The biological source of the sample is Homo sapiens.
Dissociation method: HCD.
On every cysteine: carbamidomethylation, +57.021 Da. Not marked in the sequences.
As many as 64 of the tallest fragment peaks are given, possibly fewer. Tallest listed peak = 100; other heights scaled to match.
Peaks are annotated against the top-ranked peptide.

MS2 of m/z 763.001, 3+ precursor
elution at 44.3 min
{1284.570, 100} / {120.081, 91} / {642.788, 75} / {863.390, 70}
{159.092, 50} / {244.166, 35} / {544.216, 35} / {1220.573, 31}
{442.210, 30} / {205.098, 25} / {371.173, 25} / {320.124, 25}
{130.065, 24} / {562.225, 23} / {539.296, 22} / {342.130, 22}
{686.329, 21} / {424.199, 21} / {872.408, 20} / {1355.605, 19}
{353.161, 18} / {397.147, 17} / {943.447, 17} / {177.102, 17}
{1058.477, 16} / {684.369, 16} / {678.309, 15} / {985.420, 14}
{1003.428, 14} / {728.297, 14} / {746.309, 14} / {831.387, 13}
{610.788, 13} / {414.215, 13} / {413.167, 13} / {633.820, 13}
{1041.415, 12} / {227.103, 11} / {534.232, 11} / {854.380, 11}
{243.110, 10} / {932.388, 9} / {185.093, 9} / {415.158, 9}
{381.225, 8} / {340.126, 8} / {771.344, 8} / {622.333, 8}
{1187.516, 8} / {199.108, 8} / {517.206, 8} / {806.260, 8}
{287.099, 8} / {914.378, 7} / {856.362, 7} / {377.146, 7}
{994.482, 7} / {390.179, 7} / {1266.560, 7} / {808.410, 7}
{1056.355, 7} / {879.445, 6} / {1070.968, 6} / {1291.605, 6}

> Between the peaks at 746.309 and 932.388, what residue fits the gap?
The gap is 186.079, which matches tryptophan (W), residue mass 186.079.

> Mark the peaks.
  120.081 imm F
  159.092 imm W
  177.102 a2
  185.093 internal PS
  199.108 internal PE-CO
  205.098 b2
  227.103 internal PE
  243.110 internal GGGA
  244.166 y2
  287.099 internal GDGG
  320.124 b3
  342.130 internal PED
  353.161 internal PSW-H2O
  371.173 internal PSW
  377.146 b4
  381.225 y3
  413.167 internal APED
  442.210 internal APSW
  534.232 a7
  539.296 y5
  544.216 b7-H2O
  562.225 b7
  610.788 y11-CH4SO++
  622.333 y6-CH4SO
  642.788 y11++
  678.309 y12++
  686.329 y6
  728.297 b9-H2O
  746.309 b9
  771.344 y13++
  808.410 y7-CH4SO
  831.387 y15-CH4SO++
  854.380 y15-H2O++
  863.390 y15++
  872.408 y7
  879.445 y8-CH4SO
  914.378 b10-H2O
  932.388 b10
  943.447 y8
  985.420 b11-H2O
  994.482 y9-CH4SO
  1003.428 b11
  1058.477 y9
  1187.516 y10
  1220.573 y11-CH4SO
  1266.560 y11-H2O
  1284.570 y11
  1291.605 y12-CH4SO
  1355.605 y12

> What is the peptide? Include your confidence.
{"FGDGGGAPSWAPEDAWM[+15.9949]GTHPK": 0.99}

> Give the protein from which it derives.
tRNA-splicing endonuclease subunit Sen15 (TSEN15, Q8WW01), residues 24 to 45.

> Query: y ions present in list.
y2, y3, y5, y6, y7, y8, y9, y10, y11, y12, y13 and y15.

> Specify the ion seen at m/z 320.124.
The peak at m/z 320.124 is b3: the first 3 residues (FGD), charge 1+.

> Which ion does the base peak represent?
At m/z 1284.570 the ion is y11, which denotes the last 11 residues (PEDAWMGTHPK), charge 1+.